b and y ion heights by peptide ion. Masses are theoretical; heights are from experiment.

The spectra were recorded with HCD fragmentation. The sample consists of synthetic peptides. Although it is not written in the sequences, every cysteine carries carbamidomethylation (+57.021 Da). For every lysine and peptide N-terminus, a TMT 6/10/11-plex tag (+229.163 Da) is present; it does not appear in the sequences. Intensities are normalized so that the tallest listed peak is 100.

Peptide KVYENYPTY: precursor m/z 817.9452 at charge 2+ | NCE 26
283.1288 9 y2+
380.1816 43 y3+
489.8049 10 b4++
543.2449 6 y4+
546.8263 47 b5++
587.4281 7 b1+
628.3580 100 b6++
676.8843 13 b7++
686.4965 5 b2+
727.4082 35 b8++
849.5599 5 b3+
978.6024 9 b4+
1092.6454 35 b5+
1255.7087 62 b6+

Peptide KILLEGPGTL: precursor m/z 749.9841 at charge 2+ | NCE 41
132.1019 10 y1+
233.1496 26 y2+
290.1711 3 y3+
387.2238 13 y4+
444.2453 5 y5+
528.3651 63 b5++
556.8758 61 b6++
587.4281 100 b1+
605.4022 5 b7++
633.9129 11 b8++
700.5121 50 b2+
813.5963 52 b3+
926.6803 19 b4+
1055.7229 15 b5+
1112.7444 13 b6+

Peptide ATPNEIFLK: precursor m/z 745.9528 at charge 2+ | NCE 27
301.2073 44 b1+
376.2757 38 y1+
402.2550 100 b2+
489.3598 22 y2+
545.3289 6 y7++
595.8528 11 y8++
613.3507 5 b4+
636.4282 33 y3+
742.3933 25 b5+
749.5123 21 y4+
855.4774 18 b6+
878.5549 5 y5+
992.5978 4 y6+
1002.5458 11 b7+
1089.6505 54 y7+
1115.6299 13 b8+
1190.6982 19 y8+

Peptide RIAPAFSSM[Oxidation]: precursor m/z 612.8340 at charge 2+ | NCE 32
166.0532 100 y1+
253.0853 69 y2+
334.2263 8 b4++
340.1173 19 y3+
369.7448 28 b5++
386.2713 20 b1+
443.2790 55 b6++
486.7950 80 b7++
487.1857 6 y4+
499.3554 8 b2+
530.3110 59 b8++
570.3925 32 b3+
655.2756 11 y6+
667.4453 2 b4+
726.3127 2 y7+
738.4824 31 b5+
885.5508 31 b6+
972.5828 23 b7+
1059.6149 12 b8+

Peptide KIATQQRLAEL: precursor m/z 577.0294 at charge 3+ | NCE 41
132.1019 25 y1+
294.2177 86 b1++
350.7597 58 b2++
386.2783 82 b3++
436.8021 85 b4++
500.8314 100 b5++
564.8607 60 b6++
587.4281 19 b1+
601.3668 11 y5+
642.9113 8 b7++
700.5121 7 b2+
729.4254 38 y6+
771.5493 12 b3+
857.4839 15 y7+
872.5970 8 b4+
958.5316 26 y8+
1000.6555 6 b5+
1029.5687 51 y9+
1142.6528 35 y10+

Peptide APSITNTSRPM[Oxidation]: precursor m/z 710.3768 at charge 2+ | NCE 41
166.0532 8 y1+
263.1060 28 y2+
301.2073 100 b1+
398.2601 4 b2+
485.2921 26 b3+
506.2391 2 y4+
560.2768 3 y10++
579.3275 14 b9++
598.3762 29 b4+
607.2868 1 y5+
627.8538 2 b10++
699.4238 18 b5+
721.3298 3 y6+
813.4668 15 b6+
914.5145 10 b7+
1001.5465 11 b8+
1119.5463 5 y10+
1157.6476 3 b9+

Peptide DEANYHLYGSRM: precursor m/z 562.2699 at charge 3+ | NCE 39
150.0583 2 y1+
306.1594 2 y2+
345.1971 18 b1+
393.1915 2 y3+
432.2133 4 y7++
450.2129 14 y4+
474.2397 35 b2+
480.2246 7 b6++
536.7667 2 b7++
545.2769 35 b3+
613.2762 47 y5+
659.3198 100 b4+
726.3604 38 y6+
822.3831 35 b5+
863.4193 7 y7+
1026.4825 1 y8+

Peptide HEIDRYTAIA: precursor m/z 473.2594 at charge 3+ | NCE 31
203.1390 4 y2+
248.6395 1 b2++
367.2291 4 b1+
440.7455 5 b5++
496.2717 4 b2+
522.2772 4 b6++
572.8011 47 b7++
608.3196 100 b8++
664.8616 12 b9++
724.3827 5 b4+
809.4152 2 y7+
1144.5948 1 b7+
1215.6320 4 b8+

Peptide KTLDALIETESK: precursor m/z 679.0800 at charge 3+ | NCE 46
294.2177 2 b1++
344.7415 5 b2++
376.2757 9 y1+
401.2836 4 b3++
458.7970 100 b4++
463.3078 16 y2+
494.3156 27 b5++
550.8576 11 b6++
587.4281 5 b1+
592.3503 6 y3+
607.3997 2 b7++
688.4758 3 b2+
693.3980 10 y4+
801.5599 1 b3+
822.4406 8 y5+
916.5868 21 b4+
935.5247 3 y6+
987.6239 9 b5+
1100.7080 4 b6+

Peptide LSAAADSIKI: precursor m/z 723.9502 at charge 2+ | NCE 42
343.2543 88 b1+
430.2863 67 b2+
489.3598 81 y2+
501.3234 66 b3+
572.3605 56 b4+
602.4438 14 y3+
643.3976 28 b5+
658.4030 17 b9++
689.4759 66 y4+
758.4246 100 b6+
804.5028 18 y5+
845.4566 51 b7+
875.5400 15 y6+
946.5771 17 y7+
958.5406 18 b8+
1017.6142 11 y8+
1104.6462 21 y9+

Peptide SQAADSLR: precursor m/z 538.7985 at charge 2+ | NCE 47
175.1190 100 y1+
288.2030 6 y2+
317.2022 18 b1+
375.2350 71 y3+
445.2608 32 b2+
516.2979 35 b3+
561.2991 7 y5+
587.3350 12 b4+
632.3362 5 y6+
702.3620 60 b5+
789.3940 14 b6+

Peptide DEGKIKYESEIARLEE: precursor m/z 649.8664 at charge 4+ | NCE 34
148.0604 20 y1+
277.1030 5 y2+
345.1971 44 b1+
365.7083 1 y6++
390.1871 2 y3+
444.7632 18 b4++
453.6252 29 b6+++
474.2397 19 b2+
501.3052 11 b5++
507.9796 17 b7+++
531.2612 3 b3+
546.2882 5 y4+
550.9938 75 b8+++
580.0045 15 b9+++
623.0187 100 b10+++
660.7134 46 b11+++
684.3925 45 b12+++
689.4014 4 y13+++
708.4086 26 y14+++
730.4094 33 y6+
736.4261 2 b13+++
751.4228 23 y15+++
798.4276 9 y11++
854.9696 8 y12++
859.4520 5 y7+
934.0244 5 b10++
946.4840 23 y8+
1075.5266 6 y9+
1238.5900 9 y10+

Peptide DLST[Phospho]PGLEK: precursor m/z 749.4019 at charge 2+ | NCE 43
345.1971 100 b1+
376.2757 37 y1+
386.7419 1 y5++
458.2812 29 b2+
505.3183 14 y2+
545.3132 16 b3+
675.4238 8 y4+
772.4766 35 y5+